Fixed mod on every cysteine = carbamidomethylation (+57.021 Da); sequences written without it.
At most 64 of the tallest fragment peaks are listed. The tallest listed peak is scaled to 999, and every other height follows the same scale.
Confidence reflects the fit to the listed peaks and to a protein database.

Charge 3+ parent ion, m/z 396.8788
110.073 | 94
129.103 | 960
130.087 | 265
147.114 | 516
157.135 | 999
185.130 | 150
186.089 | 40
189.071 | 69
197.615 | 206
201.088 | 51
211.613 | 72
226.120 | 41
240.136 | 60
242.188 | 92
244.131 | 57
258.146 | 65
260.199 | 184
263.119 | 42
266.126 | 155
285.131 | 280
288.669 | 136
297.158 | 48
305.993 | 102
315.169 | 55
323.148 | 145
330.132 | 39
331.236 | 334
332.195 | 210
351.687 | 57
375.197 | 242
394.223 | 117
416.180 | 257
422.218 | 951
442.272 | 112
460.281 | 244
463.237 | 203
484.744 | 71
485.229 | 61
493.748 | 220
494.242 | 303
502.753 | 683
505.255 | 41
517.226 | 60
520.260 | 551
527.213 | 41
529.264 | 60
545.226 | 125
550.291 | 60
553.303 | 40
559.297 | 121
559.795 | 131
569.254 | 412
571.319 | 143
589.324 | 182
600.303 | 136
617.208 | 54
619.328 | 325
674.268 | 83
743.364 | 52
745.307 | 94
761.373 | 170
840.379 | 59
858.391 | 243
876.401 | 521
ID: AIKDGDEEALK (99%)
Molecular formula: C50H85N13O20
Calculated monoisotopic mass: 1187.6034 Da
Matched intensity: 57%
From protein: Ankyrin repeat and SOCS box protein 2 (ASB2, Q96Q27)
Location: 112-122
Organism: Homo sapiens
Assignments: 147.114 -> y1 | 260.199 -> y2 | 331.236 -> y3 | 460.281 -> y4 | 589.324 -> y5 | 761.373 -> y7 | 876.401 -> y8 | 502.753 -> y9++ | 559.297 -> y10++ | 185.130 -> b2 | 600.303 -> b6 | 858.391 -> b8 | 129.103 -> y1-H2O | 130.087 -> y1-NH3 | 242.188 -> y2-H2O | 442.272 -> y4-H2O | 571.319 -> y5-H2O | 743.364 -> y7-H2O | 493.748 -> y9-H2O++ | 494.242 -> y9-NH3++ | 550.291 -> y10-H2O++ | 840.379 -> b8-H2O | 157.135 -> a2 | 201.088 -> int EA | 244.131 -> int KD | 330.132 -> int EEA | 416.180 -> int KDGD | 559.795 -> y10++ isotope

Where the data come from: Derived from Homo sapiens. Enzymatic digestion was performed using trypsin. The technique used to fragment the peptides was HCD.